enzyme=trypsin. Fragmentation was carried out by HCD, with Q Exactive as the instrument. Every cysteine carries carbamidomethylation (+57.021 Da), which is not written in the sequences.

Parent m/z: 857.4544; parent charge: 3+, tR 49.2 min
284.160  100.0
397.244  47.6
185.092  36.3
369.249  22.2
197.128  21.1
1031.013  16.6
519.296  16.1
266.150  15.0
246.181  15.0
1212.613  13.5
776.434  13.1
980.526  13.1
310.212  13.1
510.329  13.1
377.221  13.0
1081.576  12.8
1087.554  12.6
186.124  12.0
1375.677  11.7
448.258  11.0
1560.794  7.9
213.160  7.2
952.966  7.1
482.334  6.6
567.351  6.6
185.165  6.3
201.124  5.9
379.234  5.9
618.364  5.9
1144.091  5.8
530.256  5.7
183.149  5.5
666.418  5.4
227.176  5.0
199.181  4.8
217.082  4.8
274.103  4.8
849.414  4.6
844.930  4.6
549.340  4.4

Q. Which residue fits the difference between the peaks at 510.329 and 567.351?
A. The residue matching the gap of 57.022 is glycine (G), residue mass 57.021.

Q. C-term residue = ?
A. Lysine (K)

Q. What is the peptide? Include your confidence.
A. SPVILGVSEGAGKYMTGFGTVAAMVK
Conf.: confident, 99%

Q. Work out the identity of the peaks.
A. 185.092: b2 | 185.165: internal VI-CO | 186.124: internal GK | 197.128: internal PV | 199.181: internal IL-CO | 201.124: internal TV | 213.160: internal VI | 217.082: internal SE | 227.176: internal IL | 246.181: y2 | 266.150: b3-H2O | 274.103: internal SEG | 284.160: b3 | 310.212: internal PVI | 369.249: a4 | 377.221: y3 | 379.234: b4-H2O | 397.244: b4 | 448.258: y4 | 482.334: a5 | 510.329: b5 | 519.296: y5 | 549.340: b6-H2O | 567.351: b6 | 618.364: y6 | 666.418: b7 | 776.434: y8 | 844.930: y17^2+ | 952.966: y19^2+ | 980.526: y10 | 1031.013: y21^2+ | 1081.576: y11 | 1087.554: y22^2+ | 1144.091: y23^2+ | 1212.613: y12 | 1375.677: y13 | 1560.794: y15

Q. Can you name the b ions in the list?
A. b2, b3, b4, b5, b6 and b7.

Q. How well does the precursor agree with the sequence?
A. Theoretical m/z 857.4501; mass error +5.0 ppm.

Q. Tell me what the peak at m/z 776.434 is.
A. The ion y8 accounts for m/z 776.434: the last 8 residues (GTVAAMVK), charge 1+.